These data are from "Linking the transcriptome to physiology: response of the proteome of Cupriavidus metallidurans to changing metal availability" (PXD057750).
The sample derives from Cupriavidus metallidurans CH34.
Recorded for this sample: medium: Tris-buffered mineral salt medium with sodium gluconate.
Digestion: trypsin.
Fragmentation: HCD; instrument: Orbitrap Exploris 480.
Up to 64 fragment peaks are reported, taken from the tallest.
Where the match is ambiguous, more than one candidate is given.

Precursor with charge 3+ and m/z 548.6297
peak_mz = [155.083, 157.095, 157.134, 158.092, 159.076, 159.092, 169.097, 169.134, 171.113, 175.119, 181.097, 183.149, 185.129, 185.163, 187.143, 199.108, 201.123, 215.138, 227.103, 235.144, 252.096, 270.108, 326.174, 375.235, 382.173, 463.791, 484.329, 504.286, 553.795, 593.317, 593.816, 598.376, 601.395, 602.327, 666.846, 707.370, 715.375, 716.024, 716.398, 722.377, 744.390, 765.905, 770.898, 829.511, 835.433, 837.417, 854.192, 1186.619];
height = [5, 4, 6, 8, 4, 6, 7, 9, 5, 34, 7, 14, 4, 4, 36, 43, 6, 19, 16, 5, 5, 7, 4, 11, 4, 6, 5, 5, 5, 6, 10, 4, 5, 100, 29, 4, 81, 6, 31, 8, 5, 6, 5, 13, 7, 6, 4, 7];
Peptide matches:
#1 ITPEPIRDAFESLR (confidence 99%)
PTMs: none
Chemical formula: C73H118N20O23
Mass error: -0.4 ppm
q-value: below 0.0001
Peaks accounted for:
y1-NH3: 158.092
int TP-CO: 171.113
y1: 175.119
int TP-H2O: 181.097
a2: 187.143
int TP: 199.108
int SL: 201.123
b2: 215.138
int PE: 227.103
y5^2+: 326.174
y3: 375.235
y4: 504.286
y9^2+: 553.795
y10-H2O^2+: 593.317
y10-NH3^2+: 593.816
y10^2+: 602.327
y11^2+: 666.846
y12^2+: 715.375
y6: 722.377
y13^2+: 765.905
y7: 837.417
y10-NH3: 1186.619